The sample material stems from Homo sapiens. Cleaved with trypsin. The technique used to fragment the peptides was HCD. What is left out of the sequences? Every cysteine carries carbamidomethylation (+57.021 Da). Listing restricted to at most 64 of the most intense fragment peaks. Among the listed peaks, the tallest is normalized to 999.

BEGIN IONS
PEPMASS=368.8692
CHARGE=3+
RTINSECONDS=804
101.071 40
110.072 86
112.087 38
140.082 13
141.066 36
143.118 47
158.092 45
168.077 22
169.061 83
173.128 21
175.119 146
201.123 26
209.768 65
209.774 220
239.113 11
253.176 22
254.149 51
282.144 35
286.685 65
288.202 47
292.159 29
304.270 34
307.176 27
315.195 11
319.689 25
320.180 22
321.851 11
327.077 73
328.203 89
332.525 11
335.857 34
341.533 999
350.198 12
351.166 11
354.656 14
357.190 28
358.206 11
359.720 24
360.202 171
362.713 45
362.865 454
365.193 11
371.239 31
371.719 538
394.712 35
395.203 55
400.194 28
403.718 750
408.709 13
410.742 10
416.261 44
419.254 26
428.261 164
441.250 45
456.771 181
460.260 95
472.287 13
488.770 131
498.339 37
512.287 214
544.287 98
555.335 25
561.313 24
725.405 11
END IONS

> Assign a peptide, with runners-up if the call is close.
- QGLSM[Oxidation]RQIR (99%)

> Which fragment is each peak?
101.071: a1; 112.087: R-NH3 immonium; 158.092: a2; 168.077: b2-H2O; 169.061: b2-NH3; 175.119: y1; 282.144: b3-NH3; 286.685: y4 2+; 288.202: y2; 307.176: y7 3+; 328.203: y5-CH4SO 2+; 360.202: y5 2+; 362.865: precursor-H2O 3+; 371.719: y6-CH4SO 2+; 394.712: y6-H2O 2+; 395.203: y6-NH3 2+; 400.194: b7-H2O 2+; 403.718: y6 2+; 416.261: y3; 428.261: y7-CH4SO 2+; 456.771: y8-CH4SO 2+; 460.260: y7 2+; 488.770: y8 2+; 555.335: y4-NH3